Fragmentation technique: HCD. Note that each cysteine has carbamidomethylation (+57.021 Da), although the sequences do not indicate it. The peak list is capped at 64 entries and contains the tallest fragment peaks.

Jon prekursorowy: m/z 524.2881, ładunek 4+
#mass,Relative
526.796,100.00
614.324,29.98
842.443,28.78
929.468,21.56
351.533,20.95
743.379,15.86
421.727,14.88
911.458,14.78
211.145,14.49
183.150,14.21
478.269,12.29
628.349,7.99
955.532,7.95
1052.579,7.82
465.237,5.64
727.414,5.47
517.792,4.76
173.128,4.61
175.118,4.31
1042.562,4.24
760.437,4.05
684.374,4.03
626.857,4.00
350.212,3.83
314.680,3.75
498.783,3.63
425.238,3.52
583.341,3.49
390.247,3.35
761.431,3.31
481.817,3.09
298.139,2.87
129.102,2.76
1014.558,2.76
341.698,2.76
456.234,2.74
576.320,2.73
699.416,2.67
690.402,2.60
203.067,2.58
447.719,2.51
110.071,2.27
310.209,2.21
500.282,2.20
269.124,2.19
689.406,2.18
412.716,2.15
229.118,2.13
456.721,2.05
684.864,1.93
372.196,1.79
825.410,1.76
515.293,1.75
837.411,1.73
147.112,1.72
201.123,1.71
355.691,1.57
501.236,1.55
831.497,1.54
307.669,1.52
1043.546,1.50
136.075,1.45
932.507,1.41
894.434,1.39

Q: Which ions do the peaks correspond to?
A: y1+ (175.118); y3+ (390.247); y5+ (628.349); y5++ (314.680); y6+ (743.379); y6++ (372.196); y8+ (955.532); y8++ (478.269); y9+ (1052.579); y9++ (526.796); y9+++ (351.533); y10++ (583.341); y12++ (684.374); b4+ (500.282); b5+ (614.324); b5++ (307.669); b6+ (727.414); b7+ (842.443); b7++ (421.727); b8+ (929.468); b8++ (465.237); b9+ (1042.562); b11++ (626.857); y9-H2O++ (517.792); b6-NH3++ (355.691); b7-NH3+ (825.410); b7-H2O++ (412.716); b8-H2O+ (911.458); b8-H2O++ (456.234); b8-NH3++ (456.721); a6+ (699.416); a9+ (1014.558); internal-SL-CO (173.128); internal-LP-CO (183.150); internal-SL (201.123); internal-DS (203.067); internal-LP (211.145); internal-LD (229.118); internal-PLVD (425.238); immonium H (110.071)

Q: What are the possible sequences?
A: LRETNLDSLPLVDTHSKR
Confidence: high, 99%

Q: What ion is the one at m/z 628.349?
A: m/z 628.349 corresponds to y5+, i.e. the last 5 residues (THSKR), charge 1+.